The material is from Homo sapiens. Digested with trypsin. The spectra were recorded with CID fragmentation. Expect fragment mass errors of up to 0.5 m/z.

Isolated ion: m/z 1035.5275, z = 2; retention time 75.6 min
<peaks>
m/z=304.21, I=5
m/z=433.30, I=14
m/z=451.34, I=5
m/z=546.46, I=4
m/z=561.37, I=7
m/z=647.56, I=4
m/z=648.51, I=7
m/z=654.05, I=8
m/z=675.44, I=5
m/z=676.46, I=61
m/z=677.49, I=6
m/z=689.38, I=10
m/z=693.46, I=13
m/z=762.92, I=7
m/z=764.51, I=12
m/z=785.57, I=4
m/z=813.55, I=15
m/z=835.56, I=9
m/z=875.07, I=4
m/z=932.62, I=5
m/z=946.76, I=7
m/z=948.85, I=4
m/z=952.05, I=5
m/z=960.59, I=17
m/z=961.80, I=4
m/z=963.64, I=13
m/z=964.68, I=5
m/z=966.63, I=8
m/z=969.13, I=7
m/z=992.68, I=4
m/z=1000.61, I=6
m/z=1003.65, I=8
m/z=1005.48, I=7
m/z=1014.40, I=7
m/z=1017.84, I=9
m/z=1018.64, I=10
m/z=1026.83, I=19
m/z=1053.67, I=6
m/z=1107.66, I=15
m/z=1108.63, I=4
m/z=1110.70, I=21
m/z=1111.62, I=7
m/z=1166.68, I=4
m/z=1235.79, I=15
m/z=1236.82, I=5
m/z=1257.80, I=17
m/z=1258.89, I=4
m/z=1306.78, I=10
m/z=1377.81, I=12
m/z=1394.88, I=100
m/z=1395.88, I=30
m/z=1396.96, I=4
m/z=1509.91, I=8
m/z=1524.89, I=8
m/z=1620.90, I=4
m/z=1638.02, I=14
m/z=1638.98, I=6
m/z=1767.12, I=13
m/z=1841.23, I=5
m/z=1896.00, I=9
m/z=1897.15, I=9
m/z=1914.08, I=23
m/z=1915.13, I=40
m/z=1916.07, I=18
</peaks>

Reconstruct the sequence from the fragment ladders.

Precursor m/z = 1035.5275, charge = 2+, neutral mass = 2069.040 Da.

Stepping through the y ions from the C-terminus, beginning from water plus a proton (19.018):
y2 304.21: +285.19 = a gap that fits E + R, or V + W (order open)
y3 433.30: +129.09 = E
y4 546.46: +113.16 = L/I
y5 693.46: +147.00 = F
y6 764.51: +71.05 = A
y7 835.56: +71.05 = A
y8 963.64: +128.08 = Q
y9 1110.70: +147.06 = F
y10 1257.80: +147.10 = F
y11 1394.88: +137.08 = H
y12 1509.91: +115.03 = D
Difference between MH+ and the last y ion: 560.14 = a mass that would fit Q + Q, after taking off the terminal +304.21

b series | from N-terminus | start H+ (1.007):
b2 561.37: +560.36 = a mass that would fit Q + Q, after taking off the terminal +304.21
b3 676.46: +115.09 = D
b4 813.55: +137.09 = H
b5 960.59: +147.04 = F
b6 1107.66: +147.07 = F
b7 1235.79: +128.13 = Q
b8 1306.78: +70.99 = A
b9 1377.81: +71.03 = A
b10 1524.89: +147.08 = F
b12 1767.12: +242.23 = a gap that fits E + L/I, or N + Q (order open)
b13 1896.00: +128.88 = E
Last b -> MH+ - H2O (whole peptide): 156.04 = R

So far the sequence reads <gap 560.36>DHFFQAAFLEER, with masses in place of the unread parts. Leu and Ile weigh the same, so both are written L.

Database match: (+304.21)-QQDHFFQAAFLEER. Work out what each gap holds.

(+304.21)-QQ weighs 560.324, for the gap of 560.36.
The whole peptide comes to 2069.029 Da, against 2069.040 measured.

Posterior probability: 99%
Assigned peaks: y2+ = 304.21; y3+ = 433.30; y4+ = 546.46; y5+ = 693.46; y6+ = 764.51; y7+ = 835.56; y8+ = 963.64; y9+ = 1110.70; y10+ = 1257.80; y11+ = 1394.88; y12+ = 1509.91; b2+ = 561.37; b3+ = 676.46; b4+ = 813.55; b5+ = 960.59; b6+ = 1107.66; b7+ = 1235.79; b8+ = 1306.78; b8++ = 654.05; b9+ = 1377.81; b10+ = 1524.89; b12+ = 1767.12; b13+ = 1896.00; y5-H2O+ = 675.44; a3+ = 648.51; a4+ = 785.57; a5+ = 932.62; b11+ or y13+ = 1638.02; p-H2O++ = 1026.83; b3+ isotope = 677.49; y8+ isotope = 964.68; b6+ isotope = 1108.63; y9+ isotope = 1111.62; b7+ isotope = 1236.82; y10+ isotope = 1258.89; y11+ isotope = 1395.88; b13+ isotope = 1897.15